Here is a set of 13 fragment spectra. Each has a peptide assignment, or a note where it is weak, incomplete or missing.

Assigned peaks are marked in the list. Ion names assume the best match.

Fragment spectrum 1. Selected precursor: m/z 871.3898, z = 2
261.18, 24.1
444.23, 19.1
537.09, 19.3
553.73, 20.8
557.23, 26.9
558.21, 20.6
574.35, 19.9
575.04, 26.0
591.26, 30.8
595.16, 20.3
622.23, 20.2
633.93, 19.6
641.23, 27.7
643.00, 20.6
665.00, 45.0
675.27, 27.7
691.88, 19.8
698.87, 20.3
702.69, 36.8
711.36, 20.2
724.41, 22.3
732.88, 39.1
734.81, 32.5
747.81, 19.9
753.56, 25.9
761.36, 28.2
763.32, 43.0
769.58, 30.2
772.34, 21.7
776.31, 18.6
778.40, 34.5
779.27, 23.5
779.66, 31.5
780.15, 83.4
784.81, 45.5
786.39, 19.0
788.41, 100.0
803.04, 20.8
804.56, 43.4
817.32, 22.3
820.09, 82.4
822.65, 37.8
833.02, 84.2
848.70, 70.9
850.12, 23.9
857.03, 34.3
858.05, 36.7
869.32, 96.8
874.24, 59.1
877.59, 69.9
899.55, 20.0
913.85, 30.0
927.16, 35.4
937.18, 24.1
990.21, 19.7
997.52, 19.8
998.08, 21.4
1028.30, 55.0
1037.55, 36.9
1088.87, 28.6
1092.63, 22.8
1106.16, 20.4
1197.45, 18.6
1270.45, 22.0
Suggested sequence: not identified

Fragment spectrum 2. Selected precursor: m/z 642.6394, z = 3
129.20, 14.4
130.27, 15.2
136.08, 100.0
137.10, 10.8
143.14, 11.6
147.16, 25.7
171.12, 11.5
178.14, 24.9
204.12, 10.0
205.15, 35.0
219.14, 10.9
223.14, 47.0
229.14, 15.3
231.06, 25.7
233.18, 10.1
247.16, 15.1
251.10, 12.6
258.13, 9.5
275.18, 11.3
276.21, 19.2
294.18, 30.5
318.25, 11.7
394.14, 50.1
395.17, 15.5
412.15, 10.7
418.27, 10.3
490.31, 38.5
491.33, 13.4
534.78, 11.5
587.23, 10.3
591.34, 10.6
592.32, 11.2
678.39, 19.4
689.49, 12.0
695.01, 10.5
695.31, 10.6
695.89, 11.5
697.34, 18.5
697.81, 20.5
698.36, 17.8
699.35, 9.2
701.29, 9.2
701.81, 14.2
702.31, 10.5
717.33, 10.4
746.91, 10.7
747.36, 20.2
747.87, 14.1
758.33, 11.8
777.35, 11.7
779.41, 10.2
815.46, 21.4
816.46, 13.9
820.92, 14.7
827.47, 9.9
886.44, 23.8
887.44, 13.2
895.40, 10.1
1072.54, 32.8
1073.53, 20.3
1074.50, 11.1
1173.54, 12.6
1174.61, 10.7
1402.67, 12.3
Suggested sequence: unknown

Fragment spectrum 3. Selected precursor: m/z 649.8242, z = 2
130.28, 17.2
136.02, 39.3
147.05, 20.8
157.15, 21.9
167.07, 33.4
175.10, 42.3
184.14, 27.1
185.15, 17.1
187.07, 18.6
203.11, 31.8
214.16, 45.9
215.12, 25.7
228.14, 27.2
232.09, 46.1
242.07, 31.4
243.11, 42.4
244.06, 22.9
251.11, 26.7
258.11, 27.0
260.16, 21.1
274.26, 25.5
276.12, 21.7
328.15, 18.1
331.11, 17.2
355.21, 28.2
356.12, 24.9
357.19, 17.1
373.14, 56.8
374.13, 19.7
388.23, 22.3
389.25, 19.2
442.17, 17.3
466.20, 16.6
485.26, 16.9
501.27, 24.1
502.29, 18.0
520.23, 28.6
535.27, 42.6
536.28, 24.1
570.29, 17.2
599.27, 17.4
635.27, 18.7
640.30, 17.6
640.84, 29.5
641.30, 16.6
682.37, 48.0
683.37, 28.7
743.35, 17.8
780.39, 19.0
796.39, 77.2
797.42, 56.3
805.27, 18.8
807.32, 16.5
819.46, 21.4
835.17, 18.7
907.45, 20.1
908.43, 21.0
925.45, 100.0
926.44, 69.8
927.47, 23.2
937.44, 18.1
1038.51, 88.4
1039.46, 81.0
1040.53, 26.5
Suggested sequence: no reliable match

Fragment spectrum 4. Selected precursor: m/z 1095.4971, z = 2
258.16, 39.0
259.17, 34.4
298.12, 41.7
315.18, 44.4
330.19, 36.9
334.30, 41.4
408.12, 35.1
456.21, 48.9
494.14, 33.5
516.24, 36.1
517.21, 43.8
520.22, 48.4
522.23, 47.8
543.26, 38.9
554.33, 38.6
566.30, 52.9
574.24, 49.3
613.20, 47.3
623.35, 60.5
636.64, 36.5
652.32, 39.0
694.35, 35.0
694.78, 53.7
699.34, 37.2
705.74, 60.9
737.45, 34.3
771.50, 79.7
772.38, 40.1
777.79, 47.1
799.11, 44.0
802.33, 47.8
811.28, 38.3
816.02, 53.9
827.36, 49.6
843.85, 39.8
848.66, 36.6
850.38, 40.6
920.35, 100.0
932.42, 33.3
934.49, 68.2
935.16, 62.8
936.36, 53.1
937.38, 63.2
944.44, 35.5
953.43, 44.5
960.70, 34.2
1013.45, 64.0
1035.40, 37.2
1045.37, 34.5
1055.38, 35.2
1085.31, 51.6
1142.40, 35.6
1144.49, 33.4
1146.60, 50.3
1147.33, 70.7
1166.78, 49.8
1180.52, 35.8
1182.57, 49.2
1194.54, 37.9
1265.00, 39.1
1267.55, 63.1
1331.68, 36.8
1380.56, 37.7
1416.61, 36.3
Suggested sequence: no peptide assigned

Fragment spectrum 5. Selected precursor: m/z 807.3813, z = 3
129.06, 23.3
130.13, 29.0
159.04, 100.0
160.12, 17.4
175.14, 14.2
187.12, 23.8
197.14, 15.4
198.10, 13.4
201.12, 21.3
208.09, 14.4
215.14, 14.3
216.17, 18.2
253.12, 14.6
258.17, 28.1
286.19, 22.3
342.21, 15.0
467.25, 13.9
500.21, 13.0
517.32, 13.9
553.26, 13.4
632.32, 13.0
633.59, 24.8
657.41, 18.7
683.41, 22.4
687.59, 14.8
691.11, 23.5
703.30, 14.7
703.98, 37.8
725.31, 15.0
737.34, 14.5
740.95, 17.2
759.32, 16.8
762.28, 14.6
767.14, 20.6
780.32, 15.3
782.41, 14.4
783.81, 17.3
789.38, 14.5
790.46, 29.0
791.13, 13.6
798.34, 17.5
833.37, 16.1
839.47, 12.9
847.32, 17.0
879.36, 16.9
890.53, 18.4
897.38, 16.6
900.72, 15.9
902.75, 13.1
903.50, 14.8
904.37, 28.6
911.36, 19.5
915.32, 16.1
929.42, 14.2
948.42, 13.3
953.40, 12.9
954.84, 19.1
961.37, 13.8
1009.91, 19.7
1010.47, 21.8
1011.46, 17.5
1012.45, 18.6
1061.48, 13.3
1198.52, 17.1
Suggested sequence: unidentified

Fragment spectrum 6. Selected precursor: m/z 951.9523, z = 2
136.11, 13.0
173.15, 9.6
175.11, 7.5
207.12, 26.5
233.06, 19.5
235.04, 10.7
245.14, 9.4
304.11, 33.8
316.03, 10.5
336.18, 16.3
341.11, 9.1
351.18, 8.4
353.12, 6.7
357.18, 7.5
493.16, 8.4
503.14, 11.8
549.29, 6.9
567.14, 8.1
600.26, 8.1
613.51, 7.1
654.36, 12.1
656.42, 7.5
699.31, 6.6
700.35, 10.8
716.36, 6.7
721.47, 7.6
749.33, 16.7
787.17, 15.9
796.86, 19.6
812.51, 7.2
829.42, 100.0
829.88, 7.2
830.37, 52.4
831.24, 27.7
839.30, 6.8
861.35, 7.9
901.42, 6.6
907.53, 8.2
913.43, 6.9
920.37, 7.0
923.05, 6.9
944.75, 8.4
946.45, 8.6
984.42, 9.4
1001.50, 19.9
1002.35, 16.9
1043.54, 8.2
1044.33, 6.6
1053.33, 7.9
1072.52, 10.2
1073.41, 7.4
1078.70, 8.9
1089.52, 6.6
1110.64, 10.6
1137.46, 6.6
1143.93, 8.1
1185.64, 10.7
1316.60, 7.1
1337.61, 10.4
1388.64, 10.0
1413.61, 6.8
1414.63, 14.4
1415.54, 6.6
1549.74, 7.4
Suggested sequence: no peptide assigned

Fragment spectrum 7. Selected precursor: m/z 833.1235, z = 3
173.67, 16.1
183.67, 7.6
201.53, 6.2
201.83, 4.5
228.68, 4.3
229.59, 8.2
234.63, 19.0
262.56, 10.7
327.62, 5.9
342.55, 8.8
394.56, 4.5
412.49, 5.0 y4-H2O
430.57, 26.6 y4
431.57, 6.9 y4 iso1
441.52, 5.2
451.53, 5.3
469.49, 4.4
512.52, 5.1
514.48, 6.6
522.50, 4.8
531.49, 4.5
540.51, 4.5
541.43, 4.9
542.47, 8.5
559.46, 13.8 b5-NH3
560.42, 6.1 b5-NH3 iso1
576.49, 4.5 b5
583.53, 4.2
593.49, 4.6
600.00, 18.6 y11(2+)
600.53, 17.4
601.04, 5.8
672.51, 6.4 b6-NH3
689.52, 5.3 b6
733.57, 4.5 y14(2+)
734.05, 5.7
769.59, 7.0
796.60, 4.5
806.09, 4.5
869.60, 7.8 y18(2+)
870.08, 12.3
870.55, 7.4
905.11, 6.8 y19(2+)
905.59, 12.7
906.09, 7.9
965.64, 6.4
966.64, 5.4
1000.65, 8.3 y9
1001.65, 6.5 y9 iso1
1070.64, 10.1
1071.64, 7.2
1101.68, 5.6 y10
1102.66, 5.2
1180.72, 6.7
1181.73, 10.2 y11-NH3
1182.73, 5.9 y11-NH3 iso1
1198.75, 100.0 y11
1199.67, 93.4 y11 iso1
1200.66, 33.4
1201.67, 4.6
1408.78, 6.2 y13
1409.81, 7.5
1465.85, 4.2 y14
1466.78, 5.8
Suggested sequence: SLFNNLAAGGSGPIPTGFRPIPVSK, 99%

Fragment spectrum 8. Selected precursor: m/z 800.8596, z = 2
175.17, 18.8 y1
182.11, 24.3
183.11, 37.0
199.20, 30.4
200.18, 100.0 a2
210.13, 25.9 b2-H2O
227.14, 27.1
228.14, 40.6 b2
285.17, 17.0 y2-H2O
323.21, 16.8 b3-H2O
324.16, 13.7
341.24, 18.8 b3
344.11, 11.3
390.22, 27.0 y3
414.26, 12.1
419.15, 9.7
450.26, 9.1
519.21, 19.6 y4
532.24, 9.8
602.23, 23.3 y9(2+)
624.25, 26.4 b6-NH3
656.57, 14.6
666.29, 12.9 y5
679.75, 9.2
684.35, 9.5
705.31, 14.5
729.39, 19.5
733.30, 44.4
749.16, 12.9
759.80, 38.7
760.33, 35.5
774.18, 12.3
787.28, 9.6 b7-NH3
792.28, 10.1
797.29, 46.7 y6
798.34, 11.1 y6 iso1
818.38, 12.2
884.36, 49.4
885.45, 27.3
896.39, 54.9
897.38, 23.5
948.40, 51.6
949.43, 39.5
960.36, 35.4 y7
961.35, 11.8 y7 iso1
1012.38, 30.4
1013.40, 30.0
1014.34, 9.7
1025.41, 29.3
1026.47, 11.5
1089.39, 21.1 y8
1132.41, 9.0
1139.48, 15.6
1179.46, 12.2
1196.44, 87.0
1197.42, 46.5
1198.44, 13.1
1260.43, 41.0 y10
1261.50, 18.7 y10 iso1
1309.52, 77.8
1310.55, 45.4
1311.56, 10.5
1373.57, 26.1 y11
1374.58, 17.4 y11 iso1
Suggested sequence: QVLGNEYMM(ox)ESQR, 95%

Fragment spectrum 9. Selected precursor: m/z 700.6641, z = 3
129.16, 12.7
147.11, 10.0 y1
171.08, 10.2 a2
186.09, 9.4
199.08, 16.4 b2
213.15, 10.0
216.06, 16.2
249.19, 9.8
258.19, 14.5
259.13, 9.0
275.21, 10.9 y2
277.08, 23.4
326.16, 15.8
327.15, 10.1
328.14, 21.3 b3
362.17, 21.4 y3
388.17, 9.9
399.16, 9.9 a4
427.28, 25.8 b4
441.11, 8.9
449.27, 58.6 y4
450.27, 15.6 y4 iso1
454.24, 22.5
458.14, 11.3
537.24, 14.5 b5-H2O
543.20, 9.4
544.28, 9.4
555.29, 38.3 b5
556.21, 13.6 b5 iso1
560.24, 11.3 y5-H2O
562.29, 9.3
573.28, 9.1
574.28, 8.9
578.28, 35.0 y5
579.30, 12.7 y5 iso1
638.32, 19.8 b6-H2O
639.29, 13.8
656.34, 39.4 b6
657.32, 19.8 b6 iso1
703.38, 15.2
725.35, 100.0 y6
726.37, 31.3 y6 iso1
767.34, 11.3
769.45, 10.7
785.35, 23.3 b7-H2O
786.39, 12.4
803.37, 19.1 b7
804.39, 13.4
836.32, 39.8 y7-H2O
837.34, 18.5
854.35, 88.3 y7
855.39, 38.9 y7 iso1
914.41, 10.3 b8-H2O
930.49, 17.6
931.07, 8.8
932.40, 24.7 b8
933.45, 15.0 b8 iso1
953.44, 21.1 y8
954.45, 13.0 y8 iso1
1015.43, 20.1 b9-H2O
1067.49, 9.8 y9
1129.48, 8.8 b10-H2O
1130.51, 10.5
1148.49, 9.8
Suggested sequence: TPEVQTFETNVEFESSQK, 95%

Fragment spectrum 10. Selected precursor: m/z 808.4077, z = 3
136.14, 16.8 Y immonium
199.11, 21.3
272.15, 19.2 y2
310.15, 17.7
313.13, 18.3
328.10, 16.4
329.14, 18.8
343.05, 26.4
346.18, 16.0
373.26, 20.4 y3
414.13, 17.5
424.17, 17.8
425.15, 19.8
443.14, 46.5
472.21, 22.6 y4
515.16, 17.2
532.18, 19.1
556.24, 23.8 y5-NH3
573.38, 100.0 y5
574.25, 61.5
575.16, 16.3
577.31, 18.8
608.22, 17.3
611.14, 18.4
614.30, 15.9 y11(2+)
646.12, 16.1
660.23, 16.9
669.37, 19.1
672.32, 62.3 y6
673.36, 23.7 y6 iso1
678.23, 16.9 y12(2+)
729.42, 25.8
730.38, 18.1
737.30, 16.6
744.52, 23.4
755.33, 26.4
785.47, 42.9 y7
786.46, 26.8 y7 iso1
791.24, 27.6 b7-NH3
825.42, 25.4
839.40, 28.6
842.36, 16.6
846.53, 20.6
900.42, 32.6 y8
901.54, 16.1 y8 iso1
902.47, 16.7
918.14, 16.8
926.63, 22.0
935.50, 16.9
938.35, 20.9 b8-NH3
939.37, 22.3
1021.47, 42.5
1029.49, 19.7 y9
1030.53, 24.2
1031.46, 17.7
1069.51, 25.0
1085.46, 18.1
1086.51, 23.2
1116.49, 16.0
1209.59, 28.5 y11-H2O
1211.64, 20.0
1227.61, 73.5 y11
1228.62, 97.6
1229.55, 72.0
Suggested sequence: ISDNSQYFIQPTEDLVTVTPR, 99%

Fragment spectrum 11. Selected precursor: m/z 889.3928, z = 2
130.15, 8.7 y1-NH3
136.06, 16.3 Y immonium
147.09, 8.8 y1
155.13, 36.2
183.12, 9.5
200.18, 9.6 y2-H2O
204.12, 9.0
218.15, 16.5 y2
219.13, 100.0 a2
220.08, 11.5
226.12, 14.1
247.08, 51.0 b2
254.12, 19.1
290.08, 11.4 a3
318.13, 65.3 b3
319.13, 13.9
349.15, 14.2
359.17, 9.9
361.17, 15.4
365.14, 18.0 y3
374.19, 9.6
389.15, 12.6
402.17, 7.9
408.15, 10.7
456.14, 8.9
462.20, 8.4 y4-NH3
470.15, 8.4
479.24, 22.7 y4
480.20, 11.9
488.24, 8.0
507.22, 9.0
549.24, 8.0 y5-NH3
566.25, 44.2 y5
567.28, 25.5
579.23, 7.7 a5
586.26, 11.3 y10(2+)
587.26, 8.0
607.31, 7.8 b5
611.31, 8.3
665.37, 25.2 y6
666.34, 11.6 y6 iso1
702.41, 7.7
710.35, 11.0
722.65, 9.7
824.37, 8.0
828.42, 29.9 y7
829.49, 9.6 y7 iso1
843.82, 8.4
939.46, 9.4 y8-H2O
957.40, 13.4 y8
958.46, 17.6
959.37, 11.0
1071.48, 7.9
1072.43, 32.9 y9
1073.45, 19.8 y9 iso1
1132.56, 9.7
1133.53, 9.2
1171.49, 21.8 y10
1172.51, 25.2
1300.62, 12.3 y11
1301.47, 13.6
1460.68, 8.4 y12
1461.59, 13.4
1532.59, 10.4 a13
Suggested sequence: M(ox)VAC(cam)EVDEYVSNFAK, 99%

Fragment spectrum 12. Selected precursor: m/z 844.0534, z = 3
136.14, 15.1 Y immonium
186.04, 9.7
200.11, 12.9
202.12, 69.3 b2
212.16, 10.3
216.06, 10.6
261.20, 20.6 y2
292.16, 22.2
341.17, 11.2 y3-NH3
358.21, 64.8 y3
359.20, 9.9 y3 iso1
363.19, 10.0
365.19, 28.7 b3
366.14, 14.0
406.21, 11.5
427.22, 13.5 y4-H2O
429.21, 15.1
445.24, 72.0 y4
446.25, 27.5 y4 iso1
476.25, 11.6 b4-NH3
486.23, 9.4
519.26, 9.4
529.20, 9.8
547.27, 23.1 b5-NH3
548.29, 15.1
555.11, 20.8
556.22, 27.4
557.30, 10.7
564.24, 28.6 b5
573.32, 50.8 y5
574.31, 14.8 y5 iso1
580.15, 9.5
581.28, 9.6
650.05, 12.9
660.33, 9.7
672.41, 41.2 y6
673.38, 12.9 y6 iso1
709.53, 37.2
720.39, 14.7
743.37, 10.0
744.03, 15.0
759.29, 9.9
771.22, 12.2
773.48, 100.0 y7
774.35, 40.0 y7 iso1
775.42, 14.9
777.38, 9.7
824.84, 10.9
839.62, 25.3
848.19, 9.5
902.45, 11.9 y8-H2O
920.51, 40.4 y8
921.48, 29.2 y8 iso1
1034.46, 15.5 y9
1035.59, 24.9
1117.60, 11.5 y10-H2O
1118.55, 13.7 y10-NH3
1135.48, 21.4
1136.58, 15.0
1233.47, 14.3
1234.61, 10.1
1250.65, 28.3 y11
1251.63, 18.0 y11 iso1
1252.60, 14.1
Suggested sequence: SNYQAQTGQSSQDTNFTVQSPNK, 99%

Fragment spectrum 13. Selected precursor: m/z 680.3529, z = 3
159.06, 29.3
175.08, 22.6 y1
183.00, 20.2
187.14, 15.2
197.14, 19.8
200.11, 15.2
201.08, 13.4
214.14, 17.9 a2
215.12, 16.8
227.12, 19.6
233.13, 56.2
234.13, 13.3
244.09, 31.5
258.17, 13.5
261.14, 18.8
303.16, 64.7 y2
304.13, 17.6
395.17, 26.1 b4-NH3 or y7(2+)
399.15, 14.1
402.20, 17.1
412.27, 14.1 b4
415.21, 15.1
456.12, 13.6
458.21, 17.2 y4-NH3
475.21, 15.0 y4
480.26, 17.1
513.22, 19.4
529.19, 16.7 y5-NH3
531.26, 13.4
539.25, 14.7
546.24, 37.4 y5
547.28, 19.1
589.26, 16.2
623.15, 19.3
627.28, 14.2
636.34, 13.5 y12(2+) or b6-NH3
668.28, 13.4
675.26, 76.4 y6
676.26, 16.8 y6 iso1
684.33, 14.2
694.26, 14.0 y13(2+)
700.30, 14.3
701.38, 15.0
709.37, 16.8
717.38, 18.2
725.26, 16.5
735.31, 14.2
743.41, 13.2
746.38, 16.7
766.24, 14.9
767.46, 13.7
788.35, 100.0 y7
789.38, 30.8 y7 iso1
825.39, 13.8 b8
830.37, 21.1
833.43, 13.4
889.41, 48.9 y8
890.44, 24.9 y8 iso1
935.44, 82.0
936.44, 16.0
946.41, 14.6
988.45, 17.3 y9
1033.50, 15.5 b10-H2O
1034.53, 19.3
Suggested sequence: QIGLIQDGPEVTIEAGDQR, 99%

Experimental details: The sample was sourced from Trichodesmium erythraeum IMS101. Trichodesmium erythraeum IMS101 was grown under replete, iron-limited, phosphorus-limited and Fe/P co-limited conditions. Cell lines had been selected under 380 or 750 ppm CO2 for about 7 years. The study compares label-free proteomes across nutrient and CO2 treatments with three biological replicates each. Sample conditions: strain: IMS101. Digestion of the proteins employed trypsin. Note that the instrument was Orbitrap Fusion. Low-resolution MS/MS; allow 0.5 m/z on fragment masses.